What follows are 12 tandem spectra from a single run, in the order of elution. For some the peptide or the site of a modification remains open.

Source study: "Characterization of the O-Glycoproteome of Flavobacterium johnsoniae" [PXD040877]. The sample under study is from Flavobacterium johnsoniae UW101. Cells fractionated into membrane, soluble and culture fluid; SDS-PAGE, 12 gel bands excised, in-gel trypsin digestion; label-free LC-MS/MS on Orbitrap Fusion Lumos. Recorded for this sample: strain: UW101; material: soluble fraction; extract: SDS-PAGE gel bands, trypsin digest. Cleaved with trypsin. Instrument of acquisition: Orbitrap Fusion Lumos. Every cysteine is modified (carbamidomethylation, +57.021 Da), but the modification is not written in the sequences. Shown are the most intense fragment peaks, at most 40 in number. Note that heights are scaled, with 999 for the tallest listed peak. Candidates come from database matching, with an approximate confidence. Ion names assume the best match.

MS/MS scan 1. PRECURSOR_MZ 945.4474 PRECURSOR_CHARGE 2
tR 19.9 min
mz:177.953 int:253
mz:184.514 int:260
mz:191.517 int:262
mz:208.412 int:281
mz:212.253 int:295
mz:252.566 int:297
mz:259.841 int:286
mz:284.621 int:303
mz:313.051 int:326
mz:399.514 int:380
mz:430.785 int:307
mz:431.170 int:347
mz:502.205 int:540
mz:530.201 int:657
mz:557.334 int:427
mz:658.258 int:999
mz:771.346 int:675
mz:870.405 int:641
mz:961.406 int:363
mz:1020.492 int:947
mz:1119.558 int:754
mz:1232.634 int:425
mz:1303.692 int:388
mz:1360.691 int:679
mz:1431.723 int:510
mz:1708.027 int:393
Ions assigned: 658.258 = b7; 1020.492 = y11; 1119.558 = y12; 1360.691 = y15; 771.346 = b8; 530.201 = b5; 870.405 = b9; 502.205 = a5; 1431.723 = y16; 1232.634 = y13; 1303.692 = y14
Candidate: TM[Dioxidation]GHAGAIVGGSDDTAAAKK (35%)

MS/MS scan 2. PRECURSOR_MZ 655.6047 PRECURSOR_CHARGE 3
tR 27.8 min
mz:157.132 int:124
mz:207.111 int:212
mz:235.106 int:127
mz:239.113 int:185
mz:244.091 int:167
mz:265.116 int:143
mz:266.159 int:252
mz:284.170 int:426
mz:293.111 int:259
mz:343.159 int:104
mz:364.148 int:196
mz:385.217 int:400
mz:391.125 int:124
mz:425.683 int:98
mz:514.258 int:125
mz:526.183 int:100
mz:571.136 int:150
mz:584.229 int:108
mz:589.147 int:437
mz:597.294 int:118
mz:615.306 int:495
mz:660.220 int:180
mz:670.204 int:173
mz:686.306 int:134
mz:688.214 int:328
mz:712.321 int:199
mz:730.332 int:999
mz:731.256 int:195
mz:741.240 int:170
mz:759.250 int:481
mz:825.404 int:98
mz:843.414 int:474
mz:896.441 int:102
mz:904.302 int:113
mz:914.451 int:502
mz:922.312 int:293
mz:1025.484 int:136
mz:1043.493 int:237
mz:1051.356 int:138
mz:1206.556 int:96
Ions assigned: 730.332 = y6; 914.451 = y8; 615.306 = y5; 759.250 = b7; 843.414 = y7; 589.147 = b5; 284.170 = y2; 385.217 = y3; 688.214 = b6; 922.312 = b8; 293.111 = internal-YE; 266.159 = y2-H2O; 1043.493 = y9; 207.111 = internal-AY-CO; 712.321 = y6-H2O; 364.148 = internal-AYE; 731.256 = a7; 239.113 = internal-TH; 660.220 = a6; 670.204 = b6-H2O; 741.240 = b7-H2O; 571.136 = b5-H2O; 265.116 = internal-YE-CO; 1051.356 = b9; 1025.484 = y9-H2O; 235.106 = internal-AY; 514.258 = y4; 597.294 = y5-H2O; 904.302 = b8-H2O; 896.441 = y8-H2O; 825.404 = y7-H2O; 1206.556 = y10
Candidate: SSM[Oxidation]DQVAYEALDTETHK, carrying an aluminium ion in place of three protons (+23.958 Da) at an undetermined site (90%)
Source protein: Lipid/polyisoprenoid-binding YceI-like domain-containing protein (Fjoh_1781, A5FJ05)

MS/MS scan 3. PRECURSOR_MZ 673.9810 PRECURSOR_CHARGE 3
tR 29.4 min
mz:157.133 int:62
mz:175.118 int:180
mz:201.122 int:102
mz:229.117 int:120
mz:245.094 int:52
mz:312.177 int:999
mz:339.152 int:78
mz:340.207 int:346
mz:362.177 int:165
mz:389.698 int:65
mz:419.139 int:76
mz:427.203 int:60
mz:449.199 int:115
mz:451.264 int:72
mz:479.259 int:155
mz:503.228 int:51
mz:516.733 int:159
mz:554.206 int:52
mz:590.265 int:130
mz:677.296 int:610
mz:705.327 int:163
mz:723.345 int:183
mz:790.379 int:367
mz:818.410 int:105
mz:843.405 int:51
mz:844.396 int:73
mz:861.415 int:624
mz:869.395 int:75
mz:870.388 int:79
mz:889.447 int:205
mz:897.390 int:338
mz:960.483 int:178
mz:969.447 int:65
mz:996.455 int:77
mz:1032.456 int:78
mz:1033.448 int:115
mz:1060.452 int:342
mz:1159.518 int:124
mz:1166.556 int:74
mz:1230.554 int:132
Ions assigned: no assignments
Candidate: unknown

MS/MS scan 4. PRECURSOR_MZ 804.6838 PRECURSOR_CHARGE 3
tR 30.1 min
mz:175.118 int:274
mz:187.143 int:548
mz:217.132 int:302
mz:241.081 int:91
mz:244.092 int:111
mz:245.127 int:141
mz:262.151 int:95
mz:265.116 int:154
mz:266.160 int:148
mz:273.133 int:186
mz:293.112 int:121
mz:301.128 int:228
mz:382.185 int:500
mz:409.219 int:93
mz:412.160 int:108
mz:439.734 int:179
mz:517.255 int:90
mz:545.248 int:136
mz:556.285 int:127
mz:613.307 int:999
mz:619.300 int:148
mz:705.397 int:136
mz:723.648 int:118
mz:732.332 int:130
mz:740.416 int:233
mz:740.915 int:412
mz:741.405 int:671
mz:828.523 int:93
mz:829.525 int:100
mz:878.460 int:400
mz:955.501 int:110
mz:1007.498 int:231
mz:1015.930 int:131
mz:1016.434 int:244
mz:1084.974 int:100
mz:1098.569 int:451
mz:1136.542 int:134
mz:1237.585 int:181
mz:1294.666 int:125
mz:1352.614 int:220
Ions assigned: 613.307 = y5; 741.405 = y6; 382.185 = b3; 878.460 = y7; 217.132 = a2; 175.118 = y1; 1016.434 = y16++ isotope; 1007.498 = y8; 301.128 = internal-HY; 1352.614 = y11; 273.133 = internal-HY-CO; 1237.585 = y10; 439.734 = y7++; 265.116 = internal-YE-CO; 619.300 = y10++; 266.160 = internal-HK; 245.127 = b2; 545.248 = b4; 1136.542 = y9; 1015.930 = y16++; 732.332 = y12-NH3++; 556.285 = y4; 293.112 = internal-YE; 244.092 = internal-QD; 262.151 = y2; 409.219 = y3; 517.255 = a4
Candidate: [Delta:H(2)C(2)]-FAHYEEEQDTEEHKGFFSR (90%)
Mods: an acetaldehyde adduct on the N-terminus
Matched intensity: 71%
Source protein: PAS/PAC sensor protein (Fjoh_2525, A5FGW8)

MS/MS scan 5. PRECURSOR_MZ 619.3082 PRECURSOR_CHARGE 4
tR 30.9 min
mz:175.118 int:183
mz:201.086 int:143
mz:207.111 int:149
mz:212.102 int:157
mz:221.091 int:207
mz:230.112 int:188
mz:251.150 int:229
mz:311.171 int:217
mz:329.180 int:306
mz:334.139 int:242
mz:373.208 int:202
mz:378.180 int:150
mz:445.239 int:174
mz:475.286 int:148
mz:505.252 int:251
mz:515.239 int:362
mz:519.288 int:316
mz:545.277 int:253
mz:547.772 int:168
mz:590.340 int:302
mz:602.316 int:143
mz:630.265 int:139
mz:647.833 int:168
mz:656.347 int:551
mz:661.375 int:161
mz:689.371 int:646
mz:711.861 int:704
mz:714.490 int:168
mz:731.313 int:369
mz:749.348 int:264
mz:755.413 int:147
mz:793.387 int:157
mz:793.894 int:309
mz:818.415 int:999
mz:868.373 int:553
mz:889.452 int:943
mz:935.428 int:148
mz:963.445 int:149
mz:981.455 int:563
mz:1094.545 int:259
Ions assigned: 818.415 = b7; 889.452 = b8; 711.861 = y13++; 689.371 = b6; 981.455 = y8; 868.373 = y7; 731.313 = y6; 515.239 = y4; 329.180 = internal-GATV; 1094.545 = y9; 505.252 = b4; 251.150 = b2; 221.091 = internal-YG; 230.112 = internal-GAT; 647.833 = y11++; 547.772 = y9++; 661.375 = a6; 793.387 = y14++; 212.102 = internal-GAT-H2O; 378.180 = y3; 963.445 = y8-H2O; 201.086 = internal-AE; 630.265 = y5
Candidate: HIH[Oxidation]TLAEAYGATVILHTDHCAK (60%) / H[Oxidation]IHTLAEAYGATVILHTDHCAK (10%)

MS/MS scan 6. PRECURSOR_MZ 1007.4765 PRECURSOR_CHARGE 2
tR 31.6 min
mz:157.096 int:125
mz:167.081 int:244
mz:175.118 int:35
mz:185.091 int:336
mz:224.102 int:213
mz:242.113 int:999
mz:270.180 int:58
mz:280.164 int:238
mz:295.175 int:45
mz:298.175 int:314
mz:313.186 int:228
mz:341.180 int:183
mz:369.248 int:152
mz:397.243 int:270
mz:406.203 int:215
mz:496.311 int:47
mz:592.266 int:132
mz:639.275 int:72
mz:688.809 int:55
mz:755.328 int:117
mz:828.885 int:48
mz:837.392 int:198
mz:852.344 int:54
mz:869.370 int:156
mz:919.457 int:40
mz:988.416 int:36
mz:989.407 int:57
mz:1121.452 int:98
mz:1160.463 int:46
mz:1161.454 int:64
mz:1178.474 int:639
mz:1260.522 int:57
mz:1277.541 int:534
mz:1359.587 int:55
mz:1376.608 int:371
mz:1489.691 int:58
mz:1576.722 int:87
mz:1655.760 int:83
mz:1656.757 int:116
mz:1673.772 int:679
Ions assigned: 242.113 = b3; 1673.772 = y16; 1178.474 = y11; 1277.541 = y12; 1376.608 = y13; 185.091 = b2; 298.175 = internal-PSI; 397.243 = internal-VPSI; 167.081 = b2-H2O; 280.164 = internal-PSI-H2O; 313.186 = a4; 406.203 = y4; 224.102 = b3-H2O; 837.392 = y16++; 341.180 = b4; 869.370 = y8; 369.248 = internal-IVVG; 592.266 = y6; 157.096 = a2; 755.328 = y7; 1656.757 = y16-NH3; 1121.452 = y10; 1576.722 = y15; 1655.760 = y16-H2O; 639.275 = y12++; 1161.454 = y11-NH3; 1489.691 = y14; 1260.522 = y12-NH3; 989.407 = y9-NH3; 688.809 = y13++; 1359.587 = y13-NH3; 852.344 = y8-NH3; 828.885 = y16-NH3++; 496.311 = internal-PSIVV; 1160.463 = y11-H2O; 988.416 = y9-H2O; 175.118 = y1
Candidate: [Acetyl]-AAGVPSIVVGDHNYGEGSSR (85%)
Mods: acetylation on the N-terminus
Matched intensity: 98%
Source protein: Aconitate hydratase A (Fjoh_1952, A5FII8)

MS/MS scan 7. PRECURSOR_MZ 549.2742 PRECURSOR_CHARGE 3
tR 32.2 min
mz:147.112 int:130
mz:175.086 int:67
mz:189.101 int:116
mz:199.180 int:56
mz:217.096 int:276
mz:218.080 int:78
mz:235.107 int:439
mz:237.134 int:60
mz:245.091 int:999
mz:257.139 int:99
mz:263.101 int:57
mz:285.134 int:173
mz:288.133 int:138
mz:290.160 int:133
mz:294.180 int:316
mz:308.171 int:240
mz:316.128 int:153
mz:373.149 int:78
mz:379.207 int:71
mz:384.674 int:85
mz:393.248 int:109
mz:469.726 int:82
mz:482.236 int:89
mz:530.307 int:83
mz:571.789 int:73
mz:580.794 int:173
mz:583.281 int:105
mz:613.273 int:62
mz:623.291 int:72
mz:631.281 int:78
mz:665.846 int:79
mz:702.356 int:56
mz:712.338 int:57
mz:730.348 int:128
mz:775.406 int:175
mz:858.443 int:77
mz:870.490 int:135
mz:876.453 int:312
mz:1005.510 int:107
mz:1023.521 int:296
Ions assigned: 245.091 = b2; 294.180 = y2; 876.453 = y8; 1023.521 = y9; 217.096 = a2; 308.171 = internal-GIH; 775.406 = y7; 285.134 = internal-HF; 580.794 = y10++; 316.128 = b3; 288.133 = a3; 147.112 = y1; 393.248 = y3; 1005.510 = y9-H2O; 257.139 = internal-HF-CO; 530.307 = y4; 665.846 = y12++; 373.149 = b4; 858.443 = y8-H2O; 571.789 = y10-H2O++; 623.291 = b6; 379.207 = internal-AGIH; 237.134 = internal-HV
Candidate: D[Dehydrated]FAGIHFTGSTHVFK (85%)
Mods: dehydration on D1
Matched intensity: 70%
Source protein: L-glutamate gamma-semialdehyde dehydrogenase (Fjoh_1753, A5FJ30)

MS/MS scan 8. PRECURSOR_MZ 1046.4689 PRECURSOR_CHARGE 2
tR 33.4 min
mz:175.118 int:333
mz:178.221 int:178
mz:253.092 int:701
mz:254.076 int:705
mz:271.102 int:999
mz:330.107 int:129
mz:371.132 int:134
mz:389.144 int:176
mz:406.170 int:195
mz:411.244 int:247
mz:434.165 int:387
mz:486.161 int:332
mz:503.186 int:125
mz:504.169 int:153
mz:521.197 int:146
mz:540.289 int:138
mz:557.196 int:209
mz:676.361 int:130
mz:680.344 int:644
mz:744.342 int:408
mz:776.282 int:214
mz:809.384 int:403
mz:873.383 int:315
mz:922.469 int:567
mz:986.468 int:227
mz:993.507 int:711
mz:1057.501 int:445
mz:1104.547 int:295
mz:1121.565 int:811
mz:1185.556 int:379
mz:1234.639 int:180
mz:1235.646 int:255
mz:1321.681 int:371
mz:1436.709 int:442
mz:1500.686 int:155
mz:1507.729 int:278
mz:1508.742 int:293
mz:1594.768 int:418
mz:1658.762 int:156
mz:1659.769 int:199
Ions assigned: 271.102 = b2; 1121.565 = y10-CH4SO; 993.507 = y9-CH4SO; 254.076 = b2-NH3; 253.092 = b2-H2O; 680.344 = y6-CH4SO; 922.469 = y8-CH4SO; 1057.501 = y9; 1436.709 = y13-CH4SO; 1594.768 = y15-CH4SO; 744.342 = y6; 809.384 = y7-CH4SO; 434.165 = b3; 1185.556 = y10; 1321.681 = y12-CH4SO; 175.118 = y1; 873.383 = y7; 411.244 = y3; 986.468 = y8; 776.282 = b7-H2O; 1659.769 = y15 isotope; 406.170 = a3; 1658.762 = y15; 504.169 = b4-NH3; 521.197 = b4; 540.289 = y4; 503.186 = b4-H2O
Candidate: [Acetyl]-NNYSADSIQALEGM[Oxidation]EHVR (85%)
Mods: acetylation on the N-terminus and oxidation on M14
Matched intensity: 80%
Source protein: DNA gyrase subunit B (gyrB, A5FHP2)

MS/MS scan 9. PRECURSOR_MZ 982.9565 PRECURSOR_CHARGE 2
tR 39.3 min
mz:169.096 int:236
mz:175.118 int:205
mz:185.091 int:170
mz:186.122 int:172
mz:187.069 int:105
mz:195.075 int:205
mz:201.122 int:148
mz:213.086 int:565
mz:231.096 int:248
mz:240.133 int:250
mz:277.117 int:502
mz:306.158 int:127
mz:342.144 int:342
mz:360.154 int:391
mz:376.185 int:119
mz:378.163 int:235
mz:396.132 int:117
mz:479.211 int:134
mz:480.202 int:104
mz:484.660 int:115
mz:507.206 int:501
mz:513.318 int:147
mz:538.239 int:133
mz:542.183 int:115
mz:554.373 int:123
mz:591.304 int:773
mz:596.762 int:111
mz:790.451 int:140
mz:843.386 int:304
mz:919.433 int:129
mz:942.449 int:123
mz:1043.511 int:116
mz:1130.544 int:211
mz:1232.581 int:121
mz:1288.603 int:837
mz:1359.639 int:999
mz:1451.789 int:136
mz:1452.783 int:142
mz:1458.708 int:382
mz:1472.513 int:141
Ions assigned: 1359.639 = y12; 1288.603 = y11; 591.304 = y4; 213.086 = b2-H2O; 277.117 = internal-FE; 507.206 = b4; 360.154 = b3-H2O; 1458.708 = y13; 843.386 = y6; 231.096 = b2; 378.163 = b3; 1130.544 = y9; 175.118 = y1; 201.122 = internal-TV; 479.211 = a4; 538.239 = internal-VHDW; 306.158 = y2; 942.449 = y7; 376.185 = internal-FEV; 1043.511 = y8
Candidate: [Acetyl]-STFEVAGTSTVHDWVMR (90%)
Mods: acetylation on the N-terminus
Matched intensity: 69%
Source protein: Lipid/polyisoprenoid-binding YceI-like domain-containing protein (Fjoh_1781, A5FJ05)

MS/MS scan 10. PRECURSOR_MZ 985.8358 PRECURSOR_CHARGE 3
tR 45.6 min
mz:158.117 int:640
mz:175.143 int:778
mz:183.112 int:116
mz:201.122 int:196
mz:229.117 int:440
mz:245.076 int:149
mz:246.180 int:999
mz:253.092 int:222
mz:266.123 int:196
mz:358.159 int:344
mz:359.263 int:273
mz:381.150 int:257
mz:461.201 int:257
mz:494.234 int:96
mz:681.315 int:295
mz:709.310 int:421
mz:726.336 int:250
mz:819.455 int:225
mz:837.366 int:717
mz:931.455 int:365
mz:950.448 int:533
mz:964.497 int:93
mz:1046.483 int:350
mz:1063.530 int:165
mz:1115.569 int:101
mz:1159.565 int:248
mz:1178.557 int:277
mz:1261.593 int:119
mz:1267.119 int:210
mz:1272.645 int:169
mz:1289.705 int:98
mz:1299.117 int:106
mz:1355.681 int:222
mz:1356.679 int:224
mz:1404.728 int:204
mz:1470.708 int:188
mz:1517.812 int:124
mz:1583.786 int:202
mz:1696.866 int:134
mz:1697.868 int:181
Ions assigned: no assignments
Candidate: no peptide assigned

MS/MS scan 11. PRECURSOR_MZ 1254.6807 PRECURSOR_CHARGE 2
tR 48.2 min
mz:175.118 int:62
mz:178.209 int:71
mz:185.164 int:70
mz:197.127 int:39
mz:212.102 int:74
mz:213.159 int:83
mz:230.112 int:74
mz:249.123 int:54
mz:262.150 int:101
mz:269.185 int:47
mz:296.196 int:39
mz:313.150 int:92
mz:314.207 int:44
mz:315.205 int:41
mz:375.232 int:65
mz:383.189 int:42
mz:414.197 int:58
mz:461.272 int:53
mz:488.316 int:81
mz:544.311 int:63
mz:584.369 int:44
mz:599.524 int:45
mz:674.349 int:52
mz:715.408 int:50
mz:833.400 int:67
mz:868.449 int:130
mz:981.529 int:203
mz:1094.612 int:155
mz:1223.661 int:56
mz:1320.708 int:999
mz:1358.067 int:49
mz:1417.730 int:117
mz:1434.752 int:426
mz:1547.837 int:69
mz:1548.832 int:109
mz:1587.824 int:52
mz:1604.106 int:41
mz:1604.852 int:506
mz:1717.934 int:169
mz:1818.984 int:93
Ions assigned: 1320.708 = y12; 1604.852 = y15; 1434.752 = y13; 981.529 = y9; 1717.934 = y16; 1094.612 = y10; 868.449 = y8; 1417.730 = y13-NH3; 1548.832 = y14 isotope; 262.150 = y2; 1818.984 = y17; 213.159 = b2; 488.316 = y4; 212.102 = internal-NP; 230.112 = internal-TQ; 185.164 = a2; 1547.837 = y14; 375.232 = y3; 544.311 = b5-H2O; 175.118 = y1; 1223.661 = y11; 249.123 = internal-FT; 461.272 = b4; 1587.824 = y15-NH3; 314.207 = internal-IIS; 296.196 = internal-IIS-H2O
Candidate: VLFTTQTLGLNPEILD[Dehydrated]GPEIISR (55%) / VLFTTQTLGLNPEILDGPE[Dehydrated]IISR (30%)
Source protein: N-acetylglucosamine kinase-like protein (Fjoh_4589, A5FB36)

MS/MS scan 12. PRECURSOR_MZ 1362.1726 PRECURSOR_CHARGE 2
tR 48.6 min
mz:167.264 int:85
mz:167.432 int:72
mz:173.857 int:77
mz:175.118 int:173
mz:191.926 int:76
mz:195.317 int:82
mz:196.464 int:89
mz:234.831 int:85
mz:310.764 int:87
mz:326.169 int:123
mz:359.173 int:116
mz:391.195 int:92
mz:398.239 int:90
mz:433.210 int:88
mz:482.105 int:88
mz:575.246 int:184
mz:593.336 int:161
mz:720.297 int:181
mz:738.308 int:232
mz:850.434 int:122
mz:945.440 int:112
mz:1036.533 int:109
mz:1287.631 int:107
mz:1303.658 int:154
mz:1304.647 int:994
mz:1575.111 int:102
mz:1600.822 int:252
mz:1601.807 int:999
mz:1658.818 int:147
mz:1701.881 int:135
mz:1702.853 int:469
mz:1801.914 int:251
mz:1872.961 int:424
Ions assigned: 1601.807 = y14; 1304.647 = y11; 1702.853 = y15; 1872.961 = y17; 1801.914 = y16; 738.308 = b7; 720.297 = b7-H2O; 175.118 = y1; 593.336 = y5; 326.169 = internal-PEV; 850.434 = y7; 359.173 = internal-MGGI
Candidate: YITDMGGIAVTPSIPEVQ[Deamidated]QEFASLR (85%)
Mods: deamidation on Q18
Matched intensity: 65%
Source protein: Ferritin (Fjoh_0690, A5FM49)